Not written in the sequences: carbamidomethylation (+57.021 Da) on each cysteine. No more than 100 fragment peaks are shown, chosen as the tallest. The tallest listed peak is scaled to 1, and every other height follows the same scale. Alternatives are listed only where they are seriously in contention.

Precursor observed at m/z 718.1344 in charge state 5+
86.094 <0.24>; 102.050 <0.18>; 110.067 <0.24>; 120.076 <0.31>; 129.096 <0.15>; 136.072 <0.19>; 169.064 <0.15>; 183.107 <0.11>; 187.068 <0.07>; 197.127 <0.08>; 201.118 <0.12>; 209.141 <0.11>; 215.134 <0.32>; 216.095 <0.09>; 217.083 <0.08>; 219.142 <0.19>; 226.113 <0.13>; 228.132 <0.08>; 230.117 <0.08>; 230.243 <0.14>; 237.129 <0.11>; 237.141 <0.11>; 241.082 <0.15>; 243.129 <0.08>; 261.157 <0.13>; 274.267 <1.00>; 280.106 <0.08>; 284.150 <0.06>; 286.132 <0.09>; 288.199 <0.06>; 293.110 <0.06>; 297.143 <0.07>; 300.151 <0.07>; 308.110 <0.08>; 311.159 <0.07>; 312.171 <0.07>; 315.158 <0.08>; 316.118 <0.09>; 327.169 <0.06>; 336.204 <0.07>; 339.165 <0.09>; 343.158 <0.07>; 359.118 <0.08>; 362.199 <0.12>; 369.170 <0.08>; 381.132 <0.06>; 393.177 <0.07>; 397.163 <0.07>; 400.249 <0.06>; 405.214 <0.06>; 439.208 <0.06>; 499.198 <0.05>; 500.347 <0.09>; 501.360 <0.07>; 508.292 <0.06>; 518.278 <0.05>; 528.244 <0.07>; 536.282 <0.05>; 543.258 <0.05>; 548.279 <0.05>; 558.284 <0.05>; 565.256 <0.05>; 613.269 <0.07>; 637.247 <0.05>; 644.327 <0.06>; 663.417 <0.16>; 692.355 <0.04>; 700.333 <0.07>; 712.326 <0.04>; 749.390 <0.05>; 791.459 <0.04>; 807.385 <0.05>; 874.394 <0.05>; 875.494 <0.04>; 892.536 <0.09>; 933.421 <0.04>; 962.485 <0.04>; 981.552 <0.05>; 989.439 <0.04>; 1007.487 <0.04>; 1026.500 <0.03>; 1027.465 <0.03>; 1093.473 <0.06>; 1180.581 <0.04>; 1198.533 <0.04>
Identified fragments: 86.094 Imm-L/I; 261.157 y2; 362.199 y3; 397.163 y6-NH3++; 548.279 y4; 644.327 b6; 807.385 b7
Leading candidate: VTNLTDYGCFVEIEEGVEGLVHVSEM(ox)DWTNK [tentative]
Neutral mass: 3585.636 Da

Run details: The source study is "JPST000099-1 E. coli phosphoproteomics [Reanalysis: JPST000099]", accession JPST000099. Sample organism: Escherichia coli. Sample conditions: extract: phosphopeptide enrichment. The proteins underwent trypsin digestion. The mass spectrometer used for acquisition was TripleTOF 5600.